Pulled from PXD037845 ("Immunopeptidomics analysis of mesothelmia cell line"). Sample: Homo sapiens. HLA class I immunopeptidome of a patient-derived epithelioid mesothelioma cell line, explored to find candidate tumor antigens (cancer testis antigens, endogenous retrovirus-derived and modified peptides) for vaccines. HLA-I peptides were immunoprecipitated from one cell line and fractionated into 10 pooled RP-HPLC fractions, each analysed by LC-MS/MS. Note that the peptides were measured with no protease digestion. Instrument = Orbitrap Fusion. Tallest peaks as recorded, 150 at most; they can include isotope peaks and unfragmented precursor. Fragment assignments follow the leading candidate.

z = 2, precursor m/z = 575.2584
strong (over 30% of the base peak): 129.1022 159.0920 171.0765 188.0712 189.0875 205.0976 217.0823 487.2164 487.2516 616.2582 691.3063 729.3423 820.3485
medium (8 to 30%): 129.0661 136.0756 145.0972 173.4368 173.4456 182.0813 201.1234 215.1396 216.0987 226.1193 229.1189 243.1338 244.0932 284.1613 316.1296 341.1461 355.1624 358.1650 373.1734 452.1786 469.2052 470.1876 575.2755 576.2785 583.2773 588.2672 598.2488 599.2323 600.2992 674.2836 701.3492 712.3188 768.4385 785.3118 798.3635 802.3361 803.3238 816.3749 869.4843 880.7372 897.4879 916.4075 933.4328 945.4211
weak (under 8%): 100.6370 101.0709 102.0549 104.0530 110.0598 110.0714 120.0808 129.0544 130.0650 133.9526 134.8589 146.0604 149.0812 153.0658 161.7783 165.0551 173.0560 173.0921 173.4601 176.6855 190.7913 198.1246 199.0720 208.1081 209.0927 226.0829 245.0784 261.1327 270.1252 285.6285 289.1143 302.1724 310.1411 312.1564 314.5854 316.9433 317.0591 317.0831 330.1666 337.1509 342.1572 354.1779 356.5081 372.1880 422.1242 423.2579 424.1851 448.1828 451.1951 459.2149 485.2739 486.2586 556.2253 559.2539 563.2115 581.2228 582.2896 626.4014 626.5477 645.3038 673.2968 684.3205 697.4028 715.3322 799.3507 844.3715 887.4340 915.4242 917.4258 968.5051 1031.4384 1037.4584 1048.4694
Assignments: 205.0976 y1 +W, 448.1828 y3 +NE, 691.3063 y5 +DK, 820.3485 y6 +E, 933.4328 y7 +L, 1048.4694 y8 +D, 217.0823 b2 +TD, 330.1666 b3 +L, 816.3749 b7, 945.4211 b8 +E, 316.1296 y2-H2O, 559.2539 y4-NH3, 673.2968 y5-H2O, 674.2836 y5-NH3, 337.1509 y5-H2O^2, 802.3361 y6-H2O, 803.3238 y6-NH3, 915.4242 y7-H2O, 916.4075 y7-NH3, 1031.4384 y8-NH3, 199.0720 b2-H2O, 312.1564 b3-H2O, 556.2253 b5-H2O, 684.3205 b6-H2O, 798.3635 b7-H2O, 799.3507 b7-NH3, 189.0875 a2, 302.1724 a3, 917.4258 a8, 354.1779 internal KNE-H2O, 355.1624 internal EDK-H2O, 372.1880 internal KNE, 373.1734 internal EDK, 486.2586 internal LEDK, 487.2164 internal EDKN, 102.0549 E immonium, 159.0920 W immonium
Proposed peptides:
1) TDLEDKNEW (confidence 99%)
PTMs: none
Calculated mass: 1148.4986 Da
Protein's organism: Homo sapiens
Observed mass: 1148.502 Da
Residues whose order the peaks leave open: D5-K6